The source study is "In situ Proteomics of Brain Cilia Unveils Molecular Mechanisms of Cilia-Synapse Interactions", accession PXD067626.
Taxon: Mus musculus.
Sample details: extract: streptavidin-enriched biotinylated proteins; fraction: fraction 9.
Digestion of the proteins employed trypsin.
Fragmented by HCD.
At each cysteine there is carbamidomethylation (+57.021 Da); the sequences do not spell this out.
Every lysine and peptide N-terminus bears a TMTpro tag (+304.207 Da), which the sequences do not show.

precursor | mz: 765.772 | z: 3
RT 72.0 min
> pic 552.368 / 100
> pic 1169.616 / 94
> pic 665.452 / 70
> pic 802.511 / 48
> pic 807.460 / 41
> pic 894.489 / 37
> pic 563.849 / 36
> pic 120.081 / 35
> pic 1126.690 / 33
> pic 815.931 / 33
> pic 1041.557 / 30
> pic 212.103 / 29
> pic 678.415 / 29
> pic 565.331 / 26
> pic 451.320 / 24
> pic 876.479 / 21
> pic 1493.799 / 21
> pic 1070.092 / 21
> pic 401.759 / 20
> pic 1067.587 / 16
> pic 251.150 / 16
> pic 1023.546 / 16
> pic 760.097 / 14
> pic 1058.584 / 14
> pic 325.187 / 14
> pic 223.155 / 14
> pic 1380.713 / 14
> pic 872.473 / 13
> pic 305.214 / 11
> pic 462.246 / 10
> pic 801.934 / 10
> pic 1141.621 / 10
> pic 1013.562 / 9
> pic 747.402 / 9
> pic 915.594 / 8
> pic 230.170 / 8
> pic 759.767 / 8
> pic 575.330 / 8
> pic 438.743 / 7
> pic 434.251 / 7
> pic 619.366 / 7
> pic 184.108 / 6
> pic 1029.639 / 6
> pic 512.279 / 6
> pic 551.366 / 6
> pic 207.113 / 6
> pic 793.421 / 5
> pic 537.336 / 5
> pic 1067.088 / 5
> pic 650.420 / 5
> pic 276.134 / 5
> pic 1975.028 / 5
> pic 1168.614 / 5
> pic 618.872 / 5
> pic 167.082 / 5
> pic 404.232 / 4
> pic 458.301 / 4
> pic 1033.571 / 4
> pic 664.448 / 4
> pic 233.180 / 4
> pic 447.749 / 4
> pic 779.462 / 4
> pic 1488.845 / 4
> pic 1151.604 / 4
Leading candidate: PYLESFQPNLHITK
Probability: 99%
Alternative assignments: none
Elemental formula: C95[13C]14H169N21[15N]4O28
Calculated monoisotopic mass: 2294.2920 Da
Share of listed intensity explained: 86%
Bond coverage: 12 of 13
From protein: Reticulon-4 (Rtn4, Q99P72)
Residues: 775-788
Neutral mass: 2294.294 Da
Residues the ladder does not order: P1-Y2
Fragment matches: y1 = 451.320, y2 = 552.368, y3 = 665.452, y4 = 802.511, y4²⁺ = 401.759, y5 = 915.594, y5²⁺ = 458.301, y6 = 1029.639, y7 = 1126.690, y7²⁺ = 563.849, y10 = 1488.845, b2 = 565.331, b3 = 678.415, b4 = 807.460, b5 = 894.489, b6 = 1041.557, b7 = 1169.616, b9 = 1380.713, b10 = 1493.799, b11²⁺ = 815.931, b12²⁺ = 872.473, y8-H2O²⁺ = 618.872, y8-NH3²⁺ = 619.366, b5-H2O = 876.479, b6-H2O = 1023.546, b7-H2O = 1151.604, a2 = 537.336, a3 = 650.420, a4 = 779.462, a6 = 1013.562, a7 = 1141.621, parent-H2O³⁺ = 759.767, parent-NH3³⁺ = 760.097, internal PN-CO = 184.108, internal PN = 212.103, internal LH-CO = 223.155, internal LH = 251.150, internal FQ = 276.134, internal PNL = 325.187, internal PNLH = 462.246, internal PNLHI = 575.330, Imm-F = 120.081, intact tag = 305.214